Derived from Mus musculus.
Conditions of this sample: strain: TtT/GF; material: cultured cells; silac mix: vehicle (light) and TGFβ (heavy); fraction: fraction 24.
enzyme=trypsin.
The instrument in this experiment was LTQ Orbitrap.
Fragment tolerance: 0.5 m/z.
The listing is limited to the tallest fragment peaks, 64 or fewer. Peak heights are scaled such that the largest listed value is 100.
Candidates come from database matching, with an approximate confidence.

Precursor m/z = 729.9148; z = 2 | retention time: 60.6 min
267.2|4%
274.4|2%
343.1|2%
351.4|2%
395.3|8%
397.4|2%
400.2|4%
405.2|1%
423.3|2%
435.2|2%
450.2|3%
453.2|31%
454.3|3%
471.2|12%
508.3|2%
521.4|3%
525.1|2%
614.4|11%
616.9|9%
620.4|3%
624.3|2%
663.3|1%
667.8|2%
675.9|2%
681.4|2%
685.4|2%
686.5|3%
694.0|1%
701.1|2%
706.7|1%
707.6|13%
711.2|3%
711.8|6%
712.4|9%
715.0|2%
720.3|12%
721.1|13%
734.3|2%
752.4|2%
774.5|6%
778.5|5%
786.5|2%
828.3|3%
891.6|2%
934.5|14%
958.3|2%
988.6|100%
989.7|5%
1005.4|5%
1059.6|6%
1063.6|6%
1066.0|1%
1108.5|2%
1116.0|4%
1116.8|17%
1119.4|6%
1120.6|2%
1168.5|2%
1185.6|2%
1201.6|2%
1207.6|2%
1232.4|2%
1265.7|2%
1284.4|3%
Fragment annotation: y3 +VAR[Label:13C(6)] = 351.4, y4 +V = 450.2, y5 +A = 521.4, y6 +V = 620.4, y7 +S = 707.6, y8 +A = 778.5, y10 +PL = 988.6, y11 +A = 1059.6, y12 +G = 1116.8, b4 = 343.1, b5 +G = 400.2, b6 +A = 471.2, b8 +PL = 681.4, b9 +A = 752.4, b6-H2O = 453.2, b9-H2O = 734.3, precursor-H2O²⁺ = 721.1, b6-H2O isotope = 454.3, y10 isotope = 989.7
Proposed sequence: GPGMGAPLASVAVVAR[Label:13C(6)]
Confidence: 0.99
Not ruled out: none close
PTMs: a heavy SILAC label on R16
Molecular formula: C57[13C]6H109N19O18S
Calculated mass: 1457.8120 Da
Precursor mass error: +2.1 ppm
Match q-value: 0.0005
Organism: Mus musculus